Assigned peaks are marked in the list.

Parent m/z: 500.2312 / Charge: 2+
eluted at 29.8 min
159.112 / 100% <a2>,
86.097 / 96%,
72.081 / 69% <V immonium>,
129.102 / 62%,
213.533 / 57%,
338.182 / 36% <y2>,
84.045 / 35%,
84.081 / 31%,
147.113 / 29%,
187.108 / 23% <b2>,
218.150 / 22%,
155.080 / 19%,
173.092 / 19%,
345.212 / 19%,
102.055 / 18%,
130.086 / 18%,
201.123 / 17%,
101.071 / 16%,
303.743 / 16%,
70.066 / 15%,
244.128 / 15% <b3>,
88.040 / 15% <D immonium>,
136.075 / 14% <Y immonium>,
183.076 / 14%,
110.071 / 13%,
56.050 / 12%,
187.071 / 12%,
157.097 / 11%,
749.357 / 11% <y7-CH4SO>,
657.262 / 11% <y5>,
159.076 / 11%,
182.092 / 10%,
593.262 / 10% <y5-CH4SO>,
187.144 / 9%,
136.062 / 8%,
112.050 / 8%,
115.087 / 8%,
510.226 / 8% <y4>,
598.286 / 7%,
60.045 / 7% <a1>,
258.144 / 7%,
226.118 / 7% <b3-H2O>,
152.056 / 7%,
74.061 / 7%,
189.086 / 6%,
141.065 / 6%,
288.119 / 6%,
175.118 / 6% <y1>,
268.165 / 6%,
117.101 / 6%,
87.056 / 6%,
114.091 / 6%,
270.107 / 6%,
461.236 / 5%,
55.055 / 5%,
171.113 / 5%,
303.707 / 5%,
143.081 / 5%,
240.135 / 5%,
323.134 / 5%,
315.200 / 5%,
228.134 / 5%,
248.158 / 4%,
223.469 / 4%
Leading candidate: SVGVM(+15.99)GDYR
Estimated probability: 99%
Modified residues: oxidation on M5 | Error: -1.3 ppm | Bond coverage: 6 of 8 | Species: Fructobacillus tropaeoli | Order taken from the database: S1-V2, G6-D7

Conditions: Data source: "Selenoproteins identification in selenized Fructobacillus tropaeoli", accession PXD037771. Origin (species): Fructobacillus tropaeoli. Experimental condition: strain: CRL 2034; material: cell-free extract; medium: MRSf; time: 24 h growth; extract: size-exclusion chromatography selenium peak fraction, trypsin digest. Digested with trypsin. Which instrument and fragmentation? Q Exactive HF and HCD.